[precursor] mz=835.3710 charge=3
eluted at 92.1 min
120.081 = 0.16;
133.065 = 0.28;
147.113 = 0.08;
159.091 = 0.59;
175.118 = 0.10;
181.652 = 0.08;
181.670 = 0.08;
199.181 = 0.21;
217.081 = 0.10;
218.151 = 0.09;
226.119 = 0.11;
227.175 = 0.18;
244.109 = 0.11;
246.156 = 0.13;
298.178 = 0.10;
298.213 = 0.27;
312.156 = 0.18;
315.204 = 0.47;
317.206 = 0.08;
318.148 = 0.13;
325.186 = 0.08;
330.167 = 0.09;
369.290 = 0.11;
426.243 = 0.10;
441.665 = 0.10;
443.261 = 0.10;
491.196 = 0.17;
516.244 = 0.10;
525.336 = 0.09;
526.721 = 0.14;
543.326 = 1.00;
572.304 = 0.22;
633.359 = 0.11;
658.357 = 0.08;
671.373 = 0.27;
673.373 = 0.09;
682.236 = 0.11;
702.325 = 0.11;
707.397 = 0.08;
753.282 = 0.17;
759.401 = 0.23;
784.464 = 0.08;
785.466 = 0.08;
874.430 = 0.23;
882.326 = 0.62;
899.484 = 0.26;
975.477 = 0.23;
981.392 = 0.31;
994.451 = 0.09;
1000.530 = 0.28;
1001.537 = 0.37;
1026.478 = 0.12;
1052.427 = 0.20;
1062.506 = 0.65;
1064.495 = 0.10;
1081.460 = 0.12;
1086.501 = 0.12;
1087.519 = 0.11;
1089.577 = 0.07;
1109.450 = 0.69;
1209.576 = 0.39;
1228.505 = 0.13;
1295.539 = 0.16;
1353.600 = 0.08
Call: HAADGDDAEVAGWFSTDTDPSIAR
ID confidence: 99%
Theoretical neutral mass: 2503.0888 Da
Precursor error: +1.0 ppm
Intensity explained: 55%
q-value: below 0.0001
Source protein: Uncharacterized protein Rv1488 (Rv1488, P9WPR9)
Protein's organism: Mycobacterium tuberculosis
Stretches of unproven order: H1-D7, P20-I22
Peak annotations: Imm-F 120.081 | Imm-W 159.091 | y1 175.118 | int. TD 217.081 | int. GW 244.109 | y2 246.156 | int. PSI 298.178 | b9++ 441.665 | b10++ 491.196 | b11++ 526.721 | y5 543.326 | y6 658.357 | b7 682.236 | b8 753.282 | y7 759.401 | y8 874.430 | b9 882.326 | y9 975.477 | b10 981.392 | b11 1052.427 | y10 1062.506 | a12 1081.460 | b12 1109.450 | y11 1209.576 | b13 1295.539
Apparently also in the isolation window: LIAVQENDSDESSLTDLVEQPAK/3 at m/z 834.41, with y1 147.113 | y2 218.151 | b2 227.175 | b3 298.213 | y3 315.204 | y4 443.261 | y5 572.304 | y6 671.373 | y8 899.484 | y9 1000.530

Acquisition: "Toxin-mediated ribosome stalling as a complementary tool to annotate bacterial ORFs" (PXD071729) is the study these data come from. organism=Mycobacterium tuberculosis H37Rv. Digest: trypsin. What were the spectra measured on? Orbitrap Eclipse.